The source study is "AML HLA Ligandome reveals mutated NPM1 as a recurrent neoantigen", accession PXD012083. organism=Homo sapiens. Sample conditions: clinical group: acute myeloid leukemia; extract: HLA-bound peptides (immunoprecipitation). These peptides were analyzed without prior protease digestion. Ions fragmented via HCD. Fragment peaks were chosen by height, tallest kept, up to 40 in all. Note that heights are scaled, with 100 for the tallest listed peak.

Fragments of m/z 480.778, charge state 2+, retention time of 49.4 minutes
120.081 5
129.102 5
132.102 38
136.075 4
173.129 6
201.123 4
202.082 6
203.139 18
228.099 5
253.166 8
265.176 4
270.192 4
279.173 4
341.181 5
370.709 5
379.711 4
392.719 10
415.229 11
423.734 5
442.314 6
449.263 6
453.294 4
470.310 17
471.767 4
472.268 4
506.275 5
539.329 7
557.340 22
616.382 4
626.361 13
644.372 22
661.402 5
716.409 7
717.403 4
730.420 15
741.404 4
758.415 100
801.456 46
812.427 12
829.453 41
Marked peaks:
* 132.102 = y1
* 203.139 = y2
* 270.192 = b2
* 470.310 = b4
* 557.340 = b5
* 279.173 = b5²⁺
* 644.372 = b6
* 758.415 = b7
* 379.711 = b7²⁺
* 829.453 = b8
* 415.229 = b8²⁺
* 253.166 = b2-NH3
* 539.329 = b5-H2O
* 626.361 = b6-H2O
* 370.709 = b7-H2O²⁺
* 812.427 = b8-NH3
* 442.314 = a4
* 730.420 = a7
* 801.456 = a8
* 471.767 = parent-H2O²⁺
* 472.268 = parent-NH3²⁺
* 173.129 = int. SI-CO
* 201.123 = int. SI
* 202.082 = int. SN
ID: LRSISSNAL (prob. 99%)
Chemical formula: C40H73N13O14
Intensity explained: 84%
Bonds covered: 6 of 8
From protein: Phosphatidylinositol-3,5-bisphosphate 3-phosphatase MTMR14 (MTMR14, Q8NCE2)
Position in protein: 642-650
Taxon: Homo sapiens
Stretches of unproven order: L1-R2, S3-I4